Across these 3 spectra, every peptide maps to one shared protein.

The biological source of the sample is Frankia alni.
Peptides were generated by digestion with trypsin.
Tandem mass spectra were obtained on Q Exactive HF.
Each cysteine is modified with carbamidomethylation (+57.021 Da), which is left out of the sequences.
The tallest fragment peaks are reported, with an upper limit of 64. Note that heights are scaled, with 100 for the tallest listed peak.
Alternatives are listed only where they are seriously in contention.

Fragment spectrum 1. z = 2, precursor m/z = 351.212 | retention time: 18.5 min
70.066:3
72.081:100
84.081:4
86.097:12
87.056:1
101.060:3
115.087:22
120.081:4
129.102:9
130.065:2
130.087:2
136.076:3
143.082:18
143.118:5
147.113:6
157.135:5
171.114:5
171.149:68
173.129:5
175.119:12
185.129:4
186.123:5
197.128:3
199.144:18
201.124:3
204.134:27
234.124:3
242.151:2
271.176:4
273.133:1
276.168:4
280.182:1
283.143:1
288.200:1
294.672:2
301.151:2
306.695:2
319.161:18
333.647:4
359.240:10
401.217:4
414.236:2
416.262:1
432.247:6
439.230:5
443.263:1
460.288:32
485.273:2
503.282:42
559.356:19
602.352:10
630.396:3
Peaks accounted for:
147.113 y1 +K
204.134 y2 +G
319.161 y3 +D
432.247 y4 +L
503.282 y5 +A
602.352 y6 +V
199.144 b2 +VV
129.102 y1-H2O
130.087 y1-NH3
186.123 y2-H2O
301.151 y3-H2O
414.236 y4-H2O
485.273 y5-H2O
171.149 a2
143.118 internal VA-CO
157.135 internal AL-CO
171.114 internal VA
185.129 internal AL
72.081 immonium V
84.081 immonium K-NH3
86.097 immonium L/I
What it could be:
1. VVALDGK, 0.99

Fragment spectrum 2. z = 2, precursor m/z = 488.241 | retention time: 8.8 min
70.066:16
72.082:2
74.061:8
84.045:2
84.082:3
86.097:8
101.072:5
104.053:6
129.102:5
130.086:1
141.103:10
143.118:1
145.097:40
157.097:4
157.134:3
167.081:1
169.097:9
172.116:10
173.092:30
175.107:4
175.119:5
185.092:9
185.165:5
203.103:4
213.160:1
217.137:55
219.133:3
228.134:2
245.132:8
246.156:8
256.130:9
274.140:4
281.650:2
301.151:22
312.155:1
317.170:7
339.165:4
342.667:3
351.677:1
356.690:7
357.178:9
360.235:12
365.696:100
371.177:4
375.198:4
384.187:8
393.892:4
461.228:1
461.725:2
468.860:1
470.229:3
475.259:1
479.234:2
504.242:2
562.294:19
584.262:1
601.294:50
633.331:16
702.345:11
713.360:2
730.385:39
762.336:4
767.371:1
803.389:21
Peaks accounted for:
175.119 y1 +R
246.156 y2 +A
375.198 y3 +E
504.242 y4 +E
301.151 y5++ +P
702.345 y6 +T
351.677 y6++
803.389 y7 +T
173.092 b2 +TA
274.140 b3 +T
584.262 y5-NH3
342.667 y6-H2O++
256.130 b3-H2O
357.178 b4-H2O
74.061 a1
145.097 a2
479.234 precursor-H2O++
70.066 immonium P
84.045 immonium E-H2O
What it could be:
1. TATTPEEAR, 0.99

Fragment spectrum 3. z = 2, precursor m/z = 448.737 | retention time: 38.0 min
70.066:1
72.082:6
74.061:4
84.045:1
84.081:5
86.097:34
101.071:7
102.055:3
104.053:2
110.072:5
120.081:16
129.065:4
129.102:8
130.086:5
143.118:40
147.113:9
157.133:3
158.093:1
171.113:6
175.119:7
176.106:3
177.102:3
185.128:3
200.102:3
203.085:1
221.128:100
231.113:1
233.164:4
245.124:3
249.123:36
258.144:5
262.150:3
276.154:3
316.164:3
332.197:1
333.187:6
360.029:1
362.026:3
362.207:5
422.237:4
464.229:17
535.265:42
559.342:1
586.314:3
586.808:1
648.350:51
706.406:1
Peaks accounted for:
175.119 y1 +R
262.150 y2 +S
333.187 y3 +A
464.229 y4 +M
535.265 y5 +A
648.350 y6 +L
249.123 b2 +TF
362.207 b3 +L
158.093 y1-NH3
245.124 y2-NH3
316.164 y3-NH3
231.113 b2-H2O
74.061 a1
221.128 a2
157.133 internal LA-CO
185.128 internal LA
203.085 internal AM
332.197 internal FLA
86.097 immonium L/I
104.053 immonium M
120.081 immonium F
What it could be:
1. TFLAMASR, 0.99

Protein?
Succinate--CoA ligase [ADP-forming] subunit beta (sucC, Q0RRK0).

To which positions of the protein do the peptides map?
TATTPEEAR (41-49), TFLAMASR (129-136), VVALDGK (218-224).

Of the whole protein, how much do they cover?
Out of 405 residues, 24; that is 6%.